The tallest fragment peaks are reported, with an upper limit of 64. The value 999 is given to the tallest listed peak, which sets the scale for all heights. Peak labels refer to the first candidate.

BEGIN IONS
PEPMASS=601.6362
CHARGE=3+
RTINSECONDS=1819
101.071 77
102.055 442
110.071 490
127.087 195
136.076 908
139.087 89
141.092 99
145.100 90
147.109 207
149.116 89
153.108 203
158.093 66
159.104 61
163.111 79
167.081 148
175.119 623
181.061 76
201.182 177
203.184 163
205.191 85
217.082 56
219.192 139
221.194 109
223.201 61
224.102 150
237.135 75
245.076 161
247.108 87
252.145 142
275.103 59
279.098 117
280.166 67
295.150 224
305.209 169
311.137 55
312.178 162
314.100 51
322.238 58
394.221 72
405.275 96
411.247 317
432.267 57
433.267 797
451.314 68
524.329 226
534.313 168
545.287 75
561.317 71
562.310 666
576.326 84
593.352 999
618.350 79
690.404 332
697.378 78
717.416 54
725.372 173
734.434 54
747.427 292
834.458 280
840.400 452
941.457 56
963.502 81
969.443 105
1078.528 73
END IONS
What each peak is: 175.12 y1 +R, 312.18 y2 +H, 411.25 y3 +V, 524.33 y4 +I, 593.35 y5 +S[Dehydrated], 690.40 y6 +P, 747.43 y7 +G, 834.46 y8 +S, 963.50 y9 +E, 1078.53 y10 +D, 433.27 b1 +[iTRAQ8plex]-Q, 562.31 b2 +E, 725.37 b3 +Y, 840.40 b4 +D, 969.44 b5 +E, 158.09 y1-NH3, 295.15 y2-NH3, 394.22 y3-NH3, 576.33 y5-NH3, 545.29 b2-NH3, 405.28 a1, 534.31 a2, 697.38 a3, 941.46 a5, 139.09 int. PS[Dehydrated]-CO, 167.08 int. PS[Dehydrated], 217.08 int. ES, 224.10 int. GPS[Dehydrated], 237.14 int. VH, 245.08 int. DE, 279.10 int. YD, 280.17 int. PS[Dehydrated]I, 311.14 int. SGPS[Dehydrated], 101.07 Q immonium, 102.06 E immonium, 110.07 H immonium, 136.08 Y immonium
Suggested sequence: [iTRAQ8plex]-QEYDESGPS[Dehydrated]IVHR
Assignment confidence: strong
Modified residues: an iTRAQ 8-plex tag on the N-terminus and dehydration on S9
Mass error: -1.9 ppm
Backbone bonds with an ion: 12 of 12
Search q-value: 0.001
Neutral mass: 1801.887 Da
Order taken from the database: none

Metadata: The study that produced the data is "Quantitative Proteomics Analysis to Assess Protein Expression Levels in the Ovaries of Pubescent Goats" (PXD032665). Sampled organism(s): Capra hircus. Conditions of this sample: strain: Anhui white goat; material: ovary; itraq mix: prepubertal and pubertal ovaries. The digest was prepared with trypsin. These spectra were measured on Q Exactive HF.